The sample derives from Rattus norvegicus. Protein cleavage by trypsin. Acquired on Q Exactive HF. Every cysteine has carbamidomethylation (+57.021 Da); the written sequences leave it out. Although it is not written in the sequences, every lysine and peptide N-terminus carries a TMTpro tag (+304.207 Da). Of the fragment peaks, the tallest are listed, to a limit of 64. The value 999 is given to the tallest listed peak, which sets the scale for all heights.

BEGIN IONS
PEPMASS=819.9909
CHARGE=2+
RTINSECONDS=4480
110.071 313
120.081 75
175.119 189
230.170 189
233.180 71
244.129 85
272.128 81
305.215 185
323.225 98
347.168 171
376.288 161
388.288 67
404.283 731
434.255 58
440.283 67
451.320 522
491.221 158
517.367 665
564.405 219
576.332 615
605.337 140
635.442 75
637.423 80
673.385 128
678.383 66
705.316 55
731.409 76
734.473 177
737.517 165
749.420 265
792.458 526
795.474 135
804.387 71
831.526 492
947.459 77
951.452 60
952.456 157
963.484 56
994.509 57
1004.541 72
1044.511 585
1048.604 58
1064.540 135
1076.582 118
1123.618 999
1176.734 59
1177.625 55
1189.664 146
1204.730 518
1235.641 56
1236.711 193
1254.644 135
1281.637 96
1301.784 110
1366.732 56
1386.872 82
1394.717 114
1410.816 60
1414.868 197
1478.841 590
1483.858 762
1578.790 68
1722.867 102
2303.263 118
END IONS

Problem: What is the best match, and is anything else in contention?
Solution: VIPTECAIK, probability 99%

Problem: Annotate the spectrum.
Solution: 305.215: tag ion | 376.288: a1 | 404.283: b1 | 451.320: y1 | 517.367: b2 | 564.405: y2 | 635.442: y3 | 795.474: y4 | 1004.541: b6

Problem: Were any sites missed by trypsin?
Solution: Zero.